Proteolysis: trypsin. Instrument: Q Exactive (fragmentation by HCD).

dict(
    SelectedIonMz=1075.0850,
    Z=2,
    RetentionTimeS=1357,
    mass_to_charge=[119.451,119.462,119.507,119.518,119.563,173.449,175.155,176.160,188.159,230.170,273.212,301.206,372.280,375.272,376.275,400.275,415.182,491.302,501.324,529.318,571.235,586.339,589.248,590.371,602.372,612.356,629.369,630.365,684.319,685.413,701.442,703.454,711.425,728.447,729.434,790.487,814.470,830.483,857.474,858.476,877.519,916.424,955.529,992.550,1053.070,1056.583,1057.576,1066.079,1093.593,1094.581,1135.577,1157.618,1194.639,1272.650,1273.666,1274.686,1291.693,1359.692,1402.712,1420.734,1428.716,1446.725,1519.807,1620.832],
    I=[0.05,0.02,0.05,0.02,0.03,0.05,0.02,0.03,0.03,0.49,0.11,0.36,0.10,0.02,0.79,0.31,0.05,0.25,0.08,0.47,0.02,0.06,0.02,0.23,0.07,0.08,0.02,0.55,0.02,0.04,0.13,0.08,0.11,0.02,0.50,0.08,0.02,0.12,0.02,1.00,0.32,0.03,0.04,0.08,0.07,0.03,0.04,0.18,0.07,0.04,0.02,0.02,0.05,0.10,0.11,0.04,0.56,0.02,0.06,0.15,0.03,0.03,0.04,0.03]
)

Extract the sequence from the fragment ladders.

Neutral precursor mass: 2148.155 Da, from m/z 1075.0850 at charge 2+.

y ions in order from the C-terminus, measured from water plus a proton (19.018):
y1 376.275: +357.257 = K(+229.16)
y2 491.302: +115.027 = D
y3 590.371: +99.069 = V
y4 703.454: +113.083 = L/I
y5 790.487: +87.033 = S
y6 877.519: +87.032 = S
y7 992.550: +115.031 = D
y8 1093.593: +101.043 = T
y9 1194.639: +101.046 = T
y10 1291.693: +97.054 = P
y11 1420.734: +129.041 = E
y12 1519.807: +99.073 = V
Taking the last y ion from MH+ leaves 629.36 = a gap that this step does not resolve

Beginning at a proton (1.007), read the b ions from the N-terminus:
b1 301.206: +300.199 = A with the terminal +229.16
b2 400.275: +99.069 = V
b3 529.318: +129.043 = E
b4 630.365: +101.047 = T
b5 729.434: +99.069 = V
b6 858.476: +129.042 = E
b7 955.529: +97.053 = P
b8 1056.583: +101.054 = T
b9 1157.618: +101.035 = T
b10 1272.650: +115.032 = D
b11 1359.692: +87.042 = S
b12 1446.725: +87.033 = S

Peptide: [TMT6plex]-AVETVEPTTDSSIVDK[TMT6plex] | calculated mass: 2148.157 Da. The ladders do not distinguish L from I.

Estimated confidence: firm
Explained peaks: 230.170: tag ion, 273.212: a_1, 301.206: b_1, 372.280: a_2, 376.275: y_1, 400.275: b_2, 415.182: internal PTTD, 491.302: y_2, 501.324: a_3, 529.318: b_3, 589.248: internal PTTDSS, 590.371: y_3, 602.372: a_4, 612.356: b_4-H2O, 630.365: b_4, 701.442: a_5, 703.454: y_4, 711.425: b_5-H2O, 729.434: b_5, 790.487: y_5, 830.483: a_6, 858.476: b_6, 877.519: y_6, 955.529: b_7, 992.550: y_7, 1056.583: b_8, 1057.576: b_8 13C, 1066.079: precursor-H2O^2+, 1093.593: y_8, 1157.618: b_9, 1194.639: y_9, 1272.650: b_10, 1291.693: y_10, 1359.692: b_11, 1420.734: y_11, 1428.716: b_12-H2O, 1446.725: b_12, 1519.807: y_12